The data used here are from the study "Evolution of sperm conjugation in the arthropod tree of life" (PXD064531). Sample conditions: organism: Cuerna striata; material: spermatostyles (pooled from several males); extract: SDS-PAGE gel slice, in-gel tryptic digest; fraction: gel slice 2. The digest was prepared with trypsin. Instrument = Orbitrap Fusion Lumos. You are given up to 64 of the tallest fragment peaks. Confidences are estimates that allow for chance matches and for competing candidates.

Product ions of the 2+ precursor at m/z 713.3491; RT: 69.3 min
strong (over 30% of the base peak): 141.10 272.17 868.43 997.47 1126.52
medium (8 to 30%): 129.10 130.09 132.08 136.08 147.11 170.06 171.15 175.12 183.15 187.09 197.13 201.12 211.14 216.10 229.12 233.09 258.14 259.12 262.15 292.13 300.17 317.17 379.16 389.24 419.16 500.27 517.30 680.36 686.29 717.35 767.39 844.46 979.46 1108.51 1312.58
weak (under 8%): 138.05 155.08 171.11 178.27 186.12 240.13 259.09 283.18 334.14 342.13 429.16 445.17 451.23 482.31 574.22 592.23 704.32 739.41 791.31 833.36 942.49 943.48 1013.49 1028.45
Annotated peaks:
  129.10 y1-H2O
  130.09 y1-NH3
  136.08 Imm-Y
  147.11 y1
  258.14 y2-H2O
  259.09 int. EE
  272.17 a2
  292.13 int. YQ
  300.17 b2
  379.16 int. SYQ
  389.24 y3
  445.17 int. WEE
  500.27 y4-NH3
  517.30 y4
  680.36 y5
  767.39 y6
  868.43 y7
  979.46 y8-H2O
  997.47 y8
  1108.51 y9-H2O
  1126.52 y9
  1312.58 y10
Best match: LWEETSYQLEK, almost certain, 99%
Elemental formula: C65H96N14O22; Error: +0.9 ppm; Bond coverage: 9 of 10; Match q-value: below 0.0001; From protein: Uncharacterized protein (g.5847, A0A1B6F814); Protein positions: 25-35; Neutral mass: 1424.684 Da; Stretches of unproven order: L9-E10